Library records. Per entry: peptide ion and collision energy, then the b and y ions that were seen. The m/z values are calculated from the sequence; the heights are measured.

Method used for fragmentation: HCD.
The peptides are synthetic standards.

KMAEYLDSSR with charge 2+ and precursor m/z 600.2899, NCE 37
175.119   215 "y1", 260.143   82 "b2", 262.151   42 "y2", 289.151   5 "y5^2", 331.180   73 "b3"
349.183   618 "y3", 460.222   18 "b4", 464.210   140 "y4", 577.294   192 "y5", 623.286   17 "b5"
736.370   6 "b6", 740.357   407 "y6", 851.397   76 "b7", 869.400   260 "y7", 940.437   999 "y8"
1071.478   593 "y9"

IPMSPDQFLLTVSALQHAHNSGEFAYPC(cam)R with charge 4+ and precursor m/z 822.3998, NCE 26
175.119   32 "y1", 211.144   178 "b2", 429.217   53 "b4", 432.202   225 "y3", 595.266   158 "y4"
666.303   228 "y5", 681.987   42 "y18^3", 715.669   153 "y19^3", 753.364   52 "y20^3", 769.355   167 "b7"
782.395   66 "b22^3", 813.371   261 "y6", 825.409   315 "b23^3", 837.366   125 "y14^2", 893.908   290 "y15^2"
898.111   117 "b25^3", 916.423   385 "b8", 929.426   273 "y16^2", 953.461   271 "y25^3", 972.942   999 "y17^2"
982.471   187 "y26^3", 999.435   129 "y8", 1022.476   376 "y18^2", 1026.152   131 "y27^3", 1029.507   380 "b9"
1058.503   162 "y28^3", 1073.000   639 "y19^2", 1129.542   351 "y20^2", 1142.591   152 "b10", 1186.084   119 "y21^2"

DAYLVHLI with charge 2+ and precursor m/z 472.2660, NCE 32
132.102   225 "y1", 187.071   692 "b2", 245.186   179 "y2", 350.135   235 "b3", 382.245   999 "y3"
481.313   499 "y4", 594.397   579 "y5", 757.461   409 "y6"

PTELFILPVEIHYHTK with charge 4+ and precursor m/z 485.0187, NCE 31
147.113   180 "y1", 229.119   22 "y5^3", 248.160   65 "y2", 328.150   162 "b3", 375.201   196 "y9^3"
385.219   89 "y3", 399.716   26 "y6^2", 441.234   250 "b4", 464.238   32 "y7^2", 513.772   95 "y8^2"
548.283   79 "y4", 562.298   999 "y9^2", 588.303   401 "b5", 618.840   103 "y10^2", 685.342   90 "y5"
701.387   215 "b6", 798.426   79 "y6", 927.468   199 "y7", 1026.537   64 "y8"

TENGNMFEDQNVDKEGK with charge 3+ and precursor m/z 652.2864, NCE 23
147.113   6 "y1", 204.134   27 "y2", 231.098   319 "b2", 333.177   7 "y3", 345.140   19 "b3"
395.209   2 "y7^2", 402.162   7 "b4", 459.238   17 "y8^2", 461.272   15 "y4", 516.205   7 "b5"
516.751   19 "y9^2", 576.299   17 "y5", 581.273   30 "y10^2", 654.807   105 "y11^2", 675.367   7 "y6"
720.327   64 "y12^2", 777.349   43 "y13^2", 789.410   12 "y7", 805.859   182 "y14^2", 862.881   999 "y15^2"
876.362   5 "b15^2", 917.469   10 "y8", 923.356   3 "b8", 927.402   56 "y16^2", 1032.496   10 "y9"
1038.383   3 "b9", 1161.538   10 "y10", 1308.607   6 "y11"

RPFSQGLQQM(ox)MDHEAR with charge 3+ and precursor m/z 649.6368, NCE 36
175.119   225 "y1", 246.156   333 "y2", 254.161   54 "b2", 256.632   134 "y4^2", 308.664   30 "b5^2"
337.174   153 "b6^2", 375.199   174 "y3", 379.666   45 "y6^2", 393.716   53 "b7^2", 401.230   89 "b3"
453.184   40 "y7^2", 457.746   87 "b8^2", 488.262   81 "b4", 512.258   699 "y4", 521.775   58 "b9^2"
595.293   33 "b10^2", 616.320   141 "b5", 627.284   338 "y5", 673.342   999 "b6", 758.325   259 "y6"
786.426   816 "b7", 905.360   112 "y7", 914.484   318 "b8", 1033.419   69 "y8", 1042.543   96 "b9"

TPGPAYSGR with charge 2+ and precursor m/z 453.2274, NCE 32
175.119   35 "y1", 199.108   187 "b2", 232.140   28 "y2", 241.622   2 "y4^2", 256.129   72 "b3"
277.140   3 "y5^2", 319.172   154 "y3", 325.666   670 "y6^2", 353.182   5 "b4", 354.177   111 "y7^2"
402.704   621 "y8^2", 424.219   4 "b5", 482.236   337 "y4", 553.273   377 "y5", 650.326   482 "y6"
707.347   999 "y7", 804.400   72 "y8"

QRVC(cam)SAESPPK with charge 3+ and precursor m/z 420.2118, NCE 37
147.113   158 "y1", 171.113   33 "y3^2", 244.166   679 "y2", 272.637   30 "b4^2", 285.167   148 "b2"
341.218   999 "y3", 384.235   148 "b3", 428.250   243 "y4", 544.266   101 "b4", 557.293   67 "y5"
628.330   47 "y6", 631.298   129 "b5", 702.335   57 "b6", 715.362   31 "y7", 831.378   27 "b7"
918.410   21 "b8"